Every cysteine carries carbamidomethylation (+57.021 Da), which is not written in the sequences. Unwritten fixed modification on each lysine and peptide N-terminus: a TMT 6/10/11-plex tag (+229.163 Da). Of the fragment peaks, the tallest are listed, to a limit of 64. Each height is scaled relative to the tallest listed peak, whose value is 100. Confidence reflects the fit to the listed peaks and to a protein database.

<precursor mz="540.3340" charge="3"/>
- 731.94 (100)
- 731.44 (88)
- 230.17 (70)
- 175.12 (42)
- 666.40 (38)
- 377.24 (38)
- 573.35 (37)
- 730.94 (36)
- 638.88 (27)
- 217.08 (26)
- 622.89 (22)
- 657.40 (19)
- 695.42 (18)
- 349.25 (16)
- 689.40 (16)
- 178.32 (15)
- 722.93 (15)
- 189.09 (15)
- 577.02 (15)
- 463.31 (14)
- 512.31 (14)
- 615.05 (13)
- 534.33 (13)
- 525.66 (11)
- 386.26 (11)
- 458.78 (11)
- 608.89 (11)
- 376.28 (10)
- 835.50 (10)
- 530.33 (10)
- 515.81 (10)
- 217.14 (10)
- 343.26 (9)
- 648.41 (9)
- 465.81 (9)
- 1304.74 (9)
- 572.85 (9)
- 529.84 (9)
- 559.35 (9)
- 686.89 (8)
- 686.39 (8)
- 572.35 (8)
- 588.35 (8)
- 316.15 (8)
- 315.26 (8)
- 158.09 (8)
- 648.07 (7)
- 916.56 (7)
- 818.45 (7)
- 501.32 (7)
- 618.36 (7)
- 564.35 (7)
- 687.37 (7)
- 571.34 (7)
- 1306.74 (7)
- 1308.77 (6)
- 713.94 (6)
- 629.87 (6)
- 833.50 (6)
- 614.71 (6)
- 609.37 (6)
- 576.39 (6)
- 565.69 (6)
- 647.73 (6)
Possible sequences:
1. ITKEAGSVSLR (firm)
Modified residues: only the fixed ones | Molecular formula: C65[13C]8H129N17[15N]2O21 | Calculated monoisotopic mass: 1617.9820 Da | Precursor mass error: -1.1 ppm | Protein match: Spectrin alpha chain, non-erythrocytic 1 (SPTAN1, Q13813) | Location: 1055-1065 | Species: Homo sapiens | Precursor neutral mass: 1617.980 Da
Peaks accounted for: whole tag 230.17, y1 175.12, b9++ 666.40, b7++ 573.35, y10++ 638.88, b8++ 622.89, b9-H2O++ 657.40, y7 689.40, p-H2O+++ 534.33, b6++ isotope 530.33, b1 343.26, b4++ 465.81, b6++ 529.84, y9++ 588.35, a1 315.26, y1-NH3 158.09, y8 818.45, b5++ 501.32, y6 618.36, b7-H2O++ 564.35, b10-H2O++ 713.94, y10-H2O++ 629.87

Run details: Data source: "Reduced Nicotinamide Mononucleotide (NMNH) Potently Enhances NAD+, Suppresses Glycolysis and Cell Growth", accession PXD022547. The sample comes from Homo sapiens. Sample details: material: cultured cells. Protease used: trypsin. Instrument used: Orbitrap Fusion Lumos. Fragmentation used: HCD.